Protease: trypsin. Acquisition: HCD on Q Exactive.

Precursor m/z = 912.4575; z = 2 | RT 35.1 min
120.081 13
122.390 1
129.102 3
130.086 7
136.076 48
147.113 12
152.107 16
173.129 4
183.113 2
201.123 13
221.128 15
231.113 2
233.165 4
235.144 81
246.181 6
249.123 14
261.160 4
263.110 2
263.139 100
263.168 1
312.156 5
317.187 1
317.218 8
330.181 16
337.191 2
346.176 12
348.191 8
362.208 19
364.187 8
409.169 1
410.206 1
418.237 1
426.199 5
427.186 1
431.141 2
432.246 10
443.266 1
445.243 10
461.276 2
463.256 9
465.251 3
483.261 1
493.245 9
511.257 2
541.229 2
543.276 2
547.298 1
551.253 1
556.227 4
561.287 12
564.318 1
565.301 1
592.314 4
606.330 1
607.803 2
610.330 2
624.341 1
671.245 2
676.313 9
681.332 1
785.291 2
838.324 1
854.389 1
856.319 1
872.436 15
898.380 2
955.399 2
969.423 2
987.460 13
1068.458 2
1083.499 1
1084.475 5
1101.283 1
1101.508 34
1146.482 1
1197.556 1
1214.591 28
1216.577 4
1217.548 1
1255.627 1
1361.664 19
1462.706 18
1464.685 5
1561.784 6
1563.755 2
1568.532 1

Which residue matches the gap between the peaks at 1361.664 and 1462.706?
Observed 101.042, residue mass 101.048, matched to threonine (T).

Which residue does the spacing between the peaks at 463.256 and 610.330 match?
The gap equals 147.074 and corresponds to phenylalanine (F), which has a residue mass of 147.068.

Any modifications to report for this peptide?
The answer is yes: crotonylation on K9.

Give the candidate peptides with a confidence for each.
{"VYVTFLNDK(+68.03)DEDAVK": "near certain"}

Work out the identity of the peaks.
120.081  Imm-F
129.102  y(1)-18
130.086  y(1)-17
136.076  Imm-Y
147.113  y(1)
173.129  internal-VT-28
183.113  internal-VT-18
201.123  internal-VT
221.128  internal-TF-28
231.113  internal-TF-18
233.165  internal-FL-28
235.144  a(2)
246.181  y(2)
249.123  internal-TF
261.160  internal-FL
263.139  b(2)
312.156  internal-DK(+68.03)
317.218  y(3)
330.181  internal-VTF-18
346.176  internal-YVT-18
348.191  internal-VTF
362.208  b(3)
364.187  internal-YVT
426.199  internal-NDK(+68.03)
427.186  internal-DK(+68.03)D
431.141  internal-DEDA
432.246  y(4)
445.243  b(4)-18
461.276  internal-VTFL
463.256  b(4)
511.257  internal-YVTF
541.229  internal-NDK(+68.03)D
543.276  y(5)-18
551.253  y(9)^2
556.227  internal-DK(+68.03)DE
561.287  y(5)
592.314  b(5)-18
607.803  y(10)^2
610.330  b(5)
676.313  y(6)
681.332  y(11)^2
872.436  y(7)
987.460  y(8)
1083.499  y(9)-18
1084.475  y(9)-17
1101.508  y(9)
1197.556  y(10)-17
1214.591  y(10)
1361.664  y(11)
1462.706  y(12)
1561.784  y(13)

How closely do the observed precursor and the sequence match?
The mass error is +0.9 ppm, as the calculated m/z is 912.4567.

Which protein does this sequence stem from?
Ribosome-binding factor A (rbfA, P0A7G4), residues 52 to 66.

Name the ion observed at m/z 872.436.
The signal at m/z 872.436 is annotated y(7): the last 7 residues (KDEDAVK), charge 1+.

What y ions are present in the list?
y1, y2, y3, y4, y5, y6, y7, y8, y9, y10, y11, y12 and y13.